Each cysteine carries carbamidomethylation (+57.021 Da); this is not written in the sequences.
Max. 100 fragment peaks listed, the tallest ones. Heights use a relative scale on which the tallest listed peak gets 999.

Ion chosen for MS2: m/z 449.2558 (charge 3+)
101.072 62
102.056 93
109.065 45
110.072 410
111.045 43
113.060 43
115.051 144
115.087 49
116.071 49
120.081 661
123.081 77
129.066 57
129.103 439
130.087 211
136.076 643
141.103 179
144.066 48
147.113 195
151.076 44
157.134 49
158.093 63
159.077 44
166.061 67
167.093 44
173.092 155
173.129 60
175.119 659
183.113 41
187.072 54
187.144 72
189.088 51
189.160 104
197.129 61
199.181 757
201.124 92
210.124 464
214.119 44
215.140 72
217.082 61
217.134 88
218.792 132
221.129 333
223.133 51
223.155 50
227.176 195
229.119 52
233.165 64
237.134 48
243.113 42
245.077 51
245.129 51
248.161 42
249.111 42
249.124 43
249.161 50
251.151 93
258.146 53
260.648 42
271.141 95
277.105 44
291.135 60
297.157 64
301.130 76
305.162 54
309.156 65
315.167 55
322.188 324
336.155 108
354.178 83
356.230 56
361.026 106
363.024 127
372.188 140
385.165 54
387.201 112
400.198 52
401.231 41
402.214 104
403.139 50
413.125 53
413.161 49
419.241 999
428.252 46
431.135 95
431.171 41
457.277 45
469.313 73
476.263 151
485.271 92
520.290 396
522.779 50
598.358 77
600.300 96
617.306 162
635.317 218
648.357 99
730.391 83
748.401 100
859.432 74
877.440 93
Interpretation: LLK[GG]ELDTPFR
Match confidence: high
Modifications: a diglycine remnant of ubiquitin on K3
Theoretical neutral mass: 1344.7401 Da
Intensity explained: 51%
Neutral mass: 1344.746 Da
Peak assignments:
102.056	Imm-E
120.081	Imm-F
158.093	y1-NH3
175.119	y1
189.088	DT-CO internal
199.181	a2
201.124	LD-CO internal
210.124	y3 2+
217.082	DT internal
217.134	PF-CO internal
227.176	b2
229.119	LD internal
245.129	PF internal
260.648	y4 2+
305.162	y2-NH3
309.156	y5-H2O 2+
322.188	y2
354.178	K[GG]E-H2O internal
356.230	LK[GG] internal
372.188	K[GG]E internal
401.231	y3-H2O
402.214	y3-NH3
419.241	y3
469.313	b3
485.271	LK[GG]E internal
520.290	y4
598.358	b4
600.300	K[GG]ELD internal
617.306	y5-H2O
635.317	y5
730.391	y6-H2O
748.401	y6
859.432	y7-H2O
877.440	y7

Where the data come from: The biological source of the sample is Homo sapiens. Sample details: strain: U2OS; material: cells; treatment: MG132 (proteasome inhibitor); dose: 10 µM; time: 4 h; medium: DMEM with 10% fetal bovine serum; extract: diGly (K-ε-GG) antibody enrichment; fraction: pool P1. Proteolysis: trypsin. Fragmentation by HCD; spectra measured on Q Exactive.